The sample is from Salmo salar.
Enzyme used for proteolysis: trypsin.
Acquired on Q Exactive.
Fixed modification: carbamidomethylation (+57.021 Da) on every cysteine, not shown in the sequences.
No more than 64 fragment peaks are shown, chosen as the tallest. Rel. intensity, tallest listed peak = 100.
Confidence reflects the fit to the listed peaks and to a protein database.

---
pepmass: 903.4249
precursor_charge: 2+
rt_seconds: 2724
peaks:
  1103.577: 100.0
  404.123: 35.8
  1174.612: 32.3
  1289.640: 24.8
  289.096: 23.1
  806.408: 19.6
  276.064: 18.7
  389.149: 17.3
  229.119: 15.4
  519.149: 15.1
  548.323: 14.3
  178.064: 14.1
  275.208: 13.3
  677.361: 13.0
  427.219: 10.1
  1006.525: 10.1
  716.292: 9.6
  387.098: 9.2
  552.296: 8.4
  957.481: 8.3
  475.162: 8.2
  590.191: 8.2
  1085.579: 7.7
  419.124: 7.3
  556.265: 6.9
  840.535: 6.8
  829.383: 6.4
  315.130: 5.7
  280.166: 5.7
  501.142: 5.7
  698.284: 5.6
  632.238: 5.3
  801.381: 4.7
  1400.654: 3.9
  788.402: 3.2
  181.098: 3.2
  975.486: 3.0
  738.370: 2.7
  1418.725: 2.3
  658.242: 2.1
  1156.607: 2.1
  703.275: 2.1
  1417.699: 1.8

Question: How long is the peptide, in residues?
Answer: It contains 15 residues.

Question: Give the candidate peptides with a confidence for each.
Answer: IDCQDAPTVEECIKK, probability 0.99

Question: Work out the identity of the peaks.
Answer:
- 229.119: b2
- 275.208: y2
- 276.064: int. DC
- 289.096: int. CQ
- 315.130: int. QDA
- 389.149: b3
- 404.123: int. DCQ
- 419.124: int. EEC
- 427.219: int. PTVE
- 475.162: int. CQDA
- 519.149: int. DCQD
- 548.323: y4
- 552.296: y9²⁺
- 556.265: int. PTVEE
- 632.238: b5
- 677.361: y5
- 703.275: b6
- 716.292: int. PTVEEC
- 788.402: y6-H2O
- 806.408: y6
- 1006.525: y8
- 1103.577: y9
- 1156.607: y10-H2O
- 1174.612: y10
- 1289.640: y11
- 1417.699: y12

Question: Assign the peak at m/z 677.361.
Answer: m/z 677.361 is identified as y5, representing the last 5 residues (ECIKK), charge 1+.

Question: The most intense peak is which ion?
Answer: The ion at m/z 1103.577 is y9, corresponding to the last 9 residues (PTVEECIKK), charge 1+.

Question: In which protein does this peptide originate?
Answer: Serotransferrin (tfa, A0A1S3R1S1), residues 374 to 388 (other genes whose proteins hold it: 3).

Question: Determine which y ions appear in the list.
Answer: y2, y4, y5, y6, y8, y9, y10, y11 and y12.